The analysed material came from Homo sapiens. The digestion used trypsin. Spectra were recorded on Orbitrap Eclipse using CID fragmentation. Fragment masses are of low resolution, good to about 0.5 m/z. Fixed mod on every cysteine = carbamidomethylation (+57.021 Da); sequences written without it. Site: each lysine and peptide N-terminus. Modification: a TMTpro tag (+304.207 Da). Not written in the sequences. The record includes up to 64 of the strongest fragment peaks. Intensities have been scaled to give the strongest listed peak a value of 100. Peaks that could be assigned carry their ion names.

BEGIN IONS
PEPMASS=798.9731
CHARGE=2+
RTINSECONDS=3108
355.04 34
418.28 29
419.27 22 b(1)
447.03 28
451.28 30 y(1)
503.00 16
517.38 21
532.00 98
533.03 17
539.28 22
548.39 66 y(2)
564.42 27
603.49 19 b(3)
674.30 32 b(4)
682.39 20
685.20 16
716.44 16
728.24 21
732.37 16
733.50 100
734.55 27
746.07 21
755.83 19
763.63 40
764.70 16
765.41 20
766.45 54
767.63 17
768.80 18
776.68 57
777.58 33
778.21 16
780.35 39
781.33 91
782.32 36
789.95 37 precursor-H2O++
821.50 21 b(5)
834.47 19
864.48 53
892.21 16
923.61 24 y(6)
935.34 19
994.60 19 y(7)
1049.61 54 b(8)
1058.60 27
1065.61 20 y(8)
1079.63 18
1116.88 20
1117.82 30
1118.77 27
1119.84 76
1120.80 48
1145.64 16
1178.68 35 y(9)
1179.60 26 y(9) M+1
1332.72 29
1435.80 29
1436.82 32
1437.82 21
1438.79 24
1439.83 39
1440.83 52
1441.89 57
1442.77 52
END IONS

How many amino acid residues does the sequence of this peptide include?
10 amino acid residues.

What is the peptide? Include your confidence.
NIAAFGGNPK, probability 99%

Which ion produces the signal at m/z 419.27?
The ion observed at m/z 419.27 is b(1). It represents the first residue (N), charge 1+.

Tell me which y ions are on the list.
y1, y2, y6, y7, y8 and y9.

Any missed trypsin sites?
None.

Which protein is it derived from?
Cholinesterase (BCHE, P06276), residues 209 to 218.